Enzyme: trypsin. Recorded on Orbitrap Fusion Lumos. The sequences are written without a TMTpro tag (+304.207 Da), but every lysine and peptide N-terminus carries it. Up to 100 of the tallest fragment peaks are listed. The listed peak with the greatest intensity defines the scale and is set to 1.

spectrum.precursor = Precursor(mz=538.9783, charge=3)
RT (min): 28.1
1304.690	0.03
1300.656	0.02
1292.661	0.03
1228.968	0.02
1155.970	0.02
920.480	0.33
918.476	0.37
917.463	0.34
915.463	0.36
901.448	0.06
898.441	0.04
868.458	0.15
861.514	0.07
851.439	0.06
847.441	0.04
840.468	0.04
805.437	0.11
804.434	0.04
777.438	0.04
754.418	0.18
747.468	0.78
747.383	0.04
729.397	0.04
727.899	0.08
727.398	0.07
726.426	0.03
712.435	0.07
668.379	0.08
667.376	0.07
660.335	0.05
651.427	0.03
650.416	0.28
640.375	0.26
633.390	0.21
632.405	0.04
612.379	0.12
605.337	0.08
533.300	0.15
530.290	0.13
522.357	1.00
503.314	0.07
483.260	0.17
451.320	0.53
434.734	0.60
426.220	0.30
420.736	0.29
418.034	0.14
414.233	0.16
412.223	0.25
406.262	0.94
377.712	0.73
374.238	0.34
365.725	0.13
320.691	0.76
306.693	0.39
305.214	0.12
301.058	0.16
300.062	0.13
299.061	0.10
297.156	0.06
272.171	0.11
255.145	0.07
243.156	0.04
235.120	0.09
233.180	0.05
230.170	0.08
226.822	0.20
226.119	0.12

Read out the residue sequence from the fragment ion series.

Precursor neutral mass is 1613.913 Da (m/z 538.9783, charge state 3+).

Reading the y ions from the C-terminus, with water plus a proton (19.018) as the start:
y1 451.320: +432.302 = K(+304.21)
y2 522.357: +71.037 = A
y3 650.416: +128.059 = Q
y4 747.468: +97.052 = P
y5 861.514: +114.046 = N
What is left from the last y ion to MH+: 753.41 = a gap, left open

Beginning at a proton (1.007), read the b ions from the N-terminus:
b1 406.262: +405.255 = T with the terminal +304.21
b2 503.314: +97.052 = P
b3 640.375: +137.061 = H
b4 754.418: +114.043 = N
b5 868.458: +114.040 = N

The spectrum is assigned to TPHNNPQAK, calculated mass 1613.913 Da.

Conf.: 99%
Assigned peaks: 522.36 [y2]; 406.26 [b1]; 747.47 [y4]; 320.69 [b3++]; 377.71 [b4++]; 434.73 [b5++]; 451.32 [y1]; 374.24 [y4++]; 426.22 [b5-NH3++]; 650.42 [y3]; 640.38 [b3]; 633.39 [y3-NH3]; 754.42 [b4]; 483.26 [b6++]; 868.46 [b5]; 533.30 [precursor-NH3+++]; 365.73 [y4-NH3++]; 226.12 [PQ internal]; 305.21 [intact tag]; 612.38 [a3]; 235.12 [PH internal]; 605.34 [y8++]; 503.31 [b2]; 861.51 [y5]; 851.44 [b5-NH3]; 297.16 [PQA internal]; 632.41 [y3-H2O]; 840.47 [a5]; 726.43 [a4]